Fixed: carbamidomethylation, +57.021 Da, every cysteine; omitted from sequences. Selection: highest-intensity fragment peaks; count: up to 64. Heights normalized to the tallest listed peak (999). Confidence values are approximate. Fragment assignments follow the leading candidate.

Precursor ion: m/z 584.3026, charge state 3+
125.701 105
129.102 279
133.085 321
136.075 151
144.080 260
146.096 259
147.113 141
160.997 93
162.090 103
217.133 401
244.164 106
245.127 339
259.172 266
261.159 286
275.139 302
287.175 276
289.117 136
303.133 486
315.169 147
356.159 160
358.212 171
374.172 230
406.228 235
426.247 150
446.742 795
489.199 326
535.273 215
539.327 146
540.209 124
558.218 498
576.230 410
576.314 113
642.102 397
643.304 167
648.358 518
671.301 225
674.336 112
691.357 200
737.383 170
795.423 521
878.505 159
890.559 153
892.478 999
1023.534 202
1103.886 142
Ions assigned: 129.102 y1-H2O; 147.113 y1; 217.133 PF-CO internal; 245.127 PF internal; 261.159 FL internal; 275.139 a2; 287.175 y3-H2O; 303.133 b2; 356.159 b3-H2O; 358.212 IPF internal; 374.172 b3; 406.228 y4; 446.742 y8 2+; 489.199 b4; 535.273 y5; 558.218 b5-H2O; 576.230 b5; 648.358 y6; 671.301 b6-H2O; 795.423 y7; 892.478 y8
Ranking:
1. (+26.02)-EFADSLGIPFLETSAK, strong
Modifications: an acetaldehyde adduct on the N-terminus; Bond coverage: 10 of 15; Precursor neutral mass: 1749.886 Da; Stretches of unproven order: E1-F2, L6-I8, T13-A15

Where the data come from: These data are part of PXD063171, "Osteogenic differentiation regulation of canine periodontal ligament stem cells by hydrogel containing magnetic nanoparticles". The sample derives from Canis lupus lupus. Experimental condition: material: periodontal ligament stem cells. Enzyme used for proteolysis: trypsin. Recorded on Q Exactive.